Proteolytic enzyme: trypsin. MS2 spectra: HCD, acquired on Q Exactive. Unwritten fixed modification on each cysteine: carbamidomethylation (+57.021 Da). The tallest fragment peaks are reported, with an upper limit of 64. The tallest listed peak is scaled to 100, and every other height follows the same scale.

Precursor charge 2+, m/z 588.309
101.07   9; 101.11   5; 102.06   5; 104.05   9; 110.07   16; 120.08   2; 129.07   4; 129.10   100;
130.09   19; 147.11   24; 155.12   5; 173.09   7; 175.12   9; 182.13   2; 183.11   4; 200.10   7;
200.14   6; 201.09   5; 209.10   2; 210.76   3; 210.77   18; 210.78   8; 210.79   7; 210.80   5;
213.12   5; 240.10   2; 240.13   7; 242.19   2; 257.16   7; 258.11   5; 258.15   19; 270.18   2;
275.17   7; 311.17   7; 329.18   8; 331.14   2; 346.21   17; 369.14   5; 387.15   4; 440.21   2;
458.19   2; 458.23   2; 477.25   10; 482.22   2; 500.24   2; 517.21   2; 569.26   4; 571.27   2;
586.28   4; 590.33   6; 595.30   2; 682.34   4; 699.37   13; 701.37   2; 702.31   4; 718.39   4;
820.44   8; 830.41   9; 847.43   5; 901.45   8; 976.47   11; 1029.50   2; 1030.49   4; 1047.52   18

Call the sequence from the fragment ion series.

With a charge of 2+, the precursor at m/z 588.309 amounts to 1174.603 Da as a neutral molecule.

In the y series, reading runs from the C-terminus and begins at water plus a proton (19.018):
y1 147.11: +128.09 = K
y2 275.17: +128.06 = Q
y3 346.21: +71.04 = A
y4 477.25: +131.04 = M
y5 590.33: +113.08 = L/I
y6 718.39: +128.06 = Q
y7 847.43: +129.04 = E
y8 976.47: +129.04 = E
y9 1047.52: +71.05 = A
Remainder from the last y ion to MH+: 128.09 = K

b ions in order from the N-terminus, measured from a proton (1.007):
b2 200.14: +199.13 = a gap that could be A + K
b3 329.18: +129.04 = E
b4 458.23: +129.05 = E
b5 586.28: +128.05 = Q
b6 699.37: +113.09 = L/I
b7 830.41: +131.04 = M
b8 901.45: +71.04 = A
b9 1029.50: +128.05 = Q
Mass difference, last b ion to MH+ minus H2O: 128.10 = K

We match the spectrum to KAEEQLMAQK, calculated mass 1174.602 Da. These steps cannot tell L from I.

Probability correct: 99%
Assigned peaks:
y1	147.11
y2	275.17
y3	346.21
y4	477.25
y5	590.33
y6	718.39
y7	847.43
y8	976.47
y9	1047.52
b2	200.14
b3	329.18
b4	458.23
b5	586.28
b6	699.37
b7	830.41
b8	901.45
b9	1029.50
y1-H2O	129.10
y1-NH3	130.09
y2-H2O	257.16
y2-NH3	258.15
y6-NH3	701.37
y9-NH3	1030.49
b2-H2O	182.13
b2-NH3	183.11
b3-H2O	311.17
b4-H2O	440.21
b5-NH3	569.26
b6-NH3	682.34
a1	101.11
internal AE-CO	173.09
internal AQ	200.10
internal AE	201.09
internal EQ-H2O	240.10
internal EQ	258.11
internal MAQ	331.14
internal EEQ-H2O	369.14
internal EEQ	387.15
internal AEEQ	458.19
internal EEQL	500.24
Imm-Q	101.07
Imm-E	102.06
Imm-M	104.05